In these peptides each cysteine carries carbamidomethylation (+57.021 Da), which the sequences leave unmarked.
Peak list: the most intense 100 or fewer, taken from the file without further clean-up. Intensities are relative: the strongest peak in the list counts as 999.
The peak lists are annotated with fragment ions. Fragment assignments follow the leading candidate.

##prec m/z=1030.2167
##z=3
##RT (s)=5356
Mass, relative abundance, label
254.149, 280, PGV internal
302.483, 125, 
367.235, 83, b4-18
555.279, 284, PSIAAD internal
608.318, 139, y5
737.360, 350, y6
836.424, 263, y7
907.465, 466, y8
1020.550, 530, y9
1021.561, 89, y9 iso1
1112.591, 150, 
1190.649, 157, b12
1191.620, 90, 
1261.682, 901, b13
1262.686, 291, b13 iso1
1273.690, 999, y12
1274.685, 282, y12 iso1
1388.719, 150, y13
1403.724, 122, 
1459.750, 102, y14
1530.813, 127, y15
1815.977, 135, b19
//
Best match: TVLAVDVGHGQLAPSIAADPGVIAVEGYNVR 90%
Precursor mass error: -2.3 ppm
Cleavages seen: 11 of 30
Neutral mass: 3087.628 Da
Stretches of unproven order: T1-L12, P14-I16, P20-V22, G27-R31

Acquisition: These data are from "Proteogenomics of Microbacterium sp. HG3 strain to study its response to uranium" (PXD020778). The sample analysed here came from Microbacterium sp. Protein cleavage by trypsin. The instrument was Q Exactive HF.